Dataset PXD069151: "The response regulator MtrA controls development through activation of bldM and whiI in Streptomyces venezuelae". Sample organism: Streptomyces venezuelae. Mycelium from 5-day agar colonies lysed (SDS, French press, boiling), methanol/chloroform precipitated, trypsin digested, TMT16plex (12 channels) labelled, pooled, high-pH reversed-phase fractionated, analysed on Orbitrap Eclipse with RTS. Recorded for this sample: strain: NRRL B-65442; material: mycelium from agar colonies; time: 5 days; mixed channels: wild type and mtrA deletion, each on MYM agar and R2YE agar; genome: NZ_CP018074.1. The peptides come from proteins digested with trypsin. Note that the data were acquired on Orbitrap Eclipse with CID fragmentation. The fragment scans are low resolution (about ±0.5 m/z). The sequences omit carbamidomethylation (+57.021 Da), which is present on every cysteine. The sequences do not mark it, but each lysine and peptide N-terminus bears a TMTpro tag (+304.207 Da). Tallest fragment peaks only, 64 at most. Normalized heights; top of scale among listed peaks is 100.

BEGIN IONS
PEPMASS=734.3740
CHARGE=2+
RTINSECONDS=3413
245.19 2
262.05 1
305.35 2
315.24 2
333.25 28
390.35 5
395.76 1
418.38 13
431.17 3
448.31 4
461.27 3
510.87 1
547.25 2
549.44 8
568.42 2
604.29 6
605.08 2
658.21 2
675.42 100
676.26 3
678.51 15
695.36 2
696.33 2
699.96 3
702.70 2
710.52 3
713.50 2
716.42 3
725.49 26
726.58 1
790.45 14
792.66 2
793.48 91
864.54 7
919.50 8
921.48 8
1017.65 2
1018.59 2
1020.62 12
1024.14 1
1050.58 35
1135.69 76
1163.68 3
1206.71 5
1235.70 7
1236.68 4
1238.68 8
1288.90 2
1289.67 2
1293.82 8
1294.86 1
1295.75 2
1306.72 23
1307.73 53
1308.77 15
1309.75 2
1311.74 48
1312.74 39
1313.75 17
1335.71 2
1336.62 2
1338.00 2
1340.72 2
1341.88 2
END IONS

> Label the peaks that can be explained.
y7 at 675.42 | b4 at 793.48 | b8 at 1135.69 | y10 at 1050.58 | y3 at 333.25 | parent-H2O++ at 725.49 | b3 at 678.51 | y8 at 790.45 | b1 at 418.38 | b7 at 1020.62 | b6 at 921.48 | b2 at 549.44 | y9 at 919.50 | b10 at 1293.82 | b5 at 864.54 | y6 at 604.29 | a1 at 390.35 | b9 at 1206.71 | y4 at 448.31 | y7 13C at 676.26 | y4-NH3 at 431.17 | y5 at 547.25 | y3-H2O at 315.24 | b10 13C at 1294.86

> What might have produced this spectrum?
LMEDAGVDASR (0.99)

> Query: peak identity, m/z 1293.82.
m/z 1293.82: b10, the first 10 residues (LMEDAGVDAS), charge 1+.

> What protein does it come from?
RNA helicase (DEJ46_18695, A0A5P2AS06), residues 416 to 426 (not unique: other genes encoding it, 3).

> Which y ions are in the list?
y3, y4, y5, y6, y7, y8, y9 and y10.